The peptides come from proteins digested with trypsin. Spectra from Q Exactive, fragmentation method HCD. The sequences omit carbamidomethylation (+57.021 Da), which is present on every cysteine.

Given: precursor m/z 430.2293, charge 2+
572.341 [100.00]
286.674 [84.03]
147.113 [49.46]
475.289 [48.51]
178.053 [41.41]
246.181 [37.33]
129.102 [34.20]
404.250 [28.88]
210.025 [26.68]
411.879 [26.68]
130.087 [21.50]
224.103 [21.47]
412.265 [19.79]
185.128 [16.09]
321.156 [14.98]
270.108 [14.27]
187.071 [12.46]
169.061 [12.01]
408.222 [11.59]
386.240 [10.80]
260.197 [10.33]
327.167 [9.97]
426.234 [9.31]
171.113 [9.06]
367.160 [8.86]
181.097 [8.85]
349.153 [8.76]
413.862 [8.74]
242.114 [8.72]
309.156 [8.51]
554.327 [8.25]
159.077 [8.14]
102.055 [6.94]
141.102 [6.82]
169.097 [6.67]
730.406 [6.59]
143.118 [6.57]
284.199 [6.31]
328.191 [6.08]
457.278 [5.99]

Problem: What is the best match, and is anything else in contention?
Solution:
- EGTPAGTVK [99%]

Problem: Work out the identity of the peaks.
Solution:
- y6, 572.341
- y6^2, 286.674
- y1, 147.113
- y5, 475.289
- y2, 246.181
- y1-H2O, 129.102
- y4, 404.250
- y1-NH3, 130.087
- b3-H2O, 270.108
- b2, 187.071
- b2-H2O, 169.061
- y4-H2O, 386.240
- int GTPA, 327.167
- int PAGTV, 426.234
- b4-H2O, 367.160
- y6-H2O, 554.327
- a2, 159.077
- a1, 102.055
- int PA-CO, 141.102
- int PA, 169.097
- y8, 730.406
- y7-H2O^2, 328.191
- y5-H2O, 457.278

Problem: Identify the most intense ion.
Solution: m/z 572.341 is y6: the last 6 residues (PAGTVK), charge 1+.

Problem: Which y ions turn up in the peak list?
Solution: y1, y2, y4, y5, y6 and y8.

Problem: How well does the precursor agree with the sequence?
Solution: The error is -0.8 ppm, given a calculated m/z of 430.2296.

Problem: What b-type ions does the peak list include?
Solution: b2.